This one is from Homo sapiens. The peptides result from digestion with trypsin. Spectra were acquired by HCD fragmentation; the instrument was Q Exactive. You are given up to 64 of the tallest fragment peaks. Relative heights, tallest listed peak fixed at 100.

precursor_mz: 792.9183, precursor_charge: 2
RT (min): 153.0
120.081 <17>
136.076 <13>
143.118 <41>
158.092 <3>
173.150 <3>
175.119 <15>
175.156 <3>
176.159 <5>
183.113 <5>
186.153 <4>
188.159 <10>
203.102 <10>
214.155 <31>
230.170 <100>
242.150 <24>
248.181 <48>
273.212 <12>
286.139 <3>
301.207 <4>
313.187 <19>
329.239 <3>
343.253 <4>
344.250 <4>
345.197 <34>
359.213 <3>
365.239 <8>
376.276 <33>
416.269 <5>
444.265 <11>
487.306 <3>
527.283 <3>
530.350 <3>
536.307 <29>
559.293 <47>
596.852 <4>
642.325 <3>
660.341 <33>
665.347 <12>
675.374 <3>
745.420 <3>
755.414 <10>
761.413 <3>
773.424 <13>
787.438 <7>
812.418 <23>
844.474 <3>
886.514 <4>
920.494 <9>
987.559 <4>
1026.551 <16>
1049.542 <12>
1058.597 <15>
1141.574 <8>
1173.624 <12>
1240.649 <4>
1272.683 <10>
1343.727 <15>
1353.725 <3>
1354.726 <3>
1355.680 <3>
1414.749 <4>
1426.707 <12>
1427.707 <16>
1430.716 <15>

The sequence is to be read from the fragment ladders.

The precursor, m/z 792.9183 with charge state 2+, has neutral mass 1583.822 Da.

From the C-terminus, the y series, with water plus one proton (19.018) as its origin:
y1 376.276: +357.258 = K(+229.16)
y2 536.307: +160.031 = C(+57.02)
y3 665.347: +129.040 = E
y4 812.418: +147.071 = F
y6 1026.551: +214.133 = a gap (could be L/I + T, in either order)
y7 1141.574: +115.023 = D
y8 1240.649: +99.075 = V
Subtracting the last y ion from MH+: 344.18 = D with the terminal +229.16

Reading the b ions from the N-terminus, with a proton (1.007) as the start:
b1 345.197: +344.190 = D with the terminal +229.16
b2 444.265: +99.068 = V
b3 559.293: +115.028 = D
b4 660.341: +101.048 = T
b5 773.424: +113.083 = L/I
b6 920.494: +147.070 = F
b7 1049.542: +129.048 = E
The last b ion falls 517.28 short of MH+ minus water, which corresponds to a gap (could be C(+57.02) + K(+229.16), in either order)

(+229.16)-DVDTIFEC(+57.02)K(+229.16) is the matched peptide, and its calculated mass is 1583.827 Da. The ladders do not distinguish L from I.

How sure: near certain, 99%
Peak assignments: 120.081 [imm. F], 230.170 [intact tag], 345.197 [b1], 376.276 [y1], 416.269 [a2], 444.265 [b2], 536.307 [y2], 559.293 [b3], 642.325 [b4-18], 660.341 [b4], 665.347 [y3], 755.414 [b5-18], 773.424 [b5], 812.418 [y4], 920.494 [b6], 1026.551 [y6], 1049.542 [b7], 1141.574 [y7], 1240.649 [y8]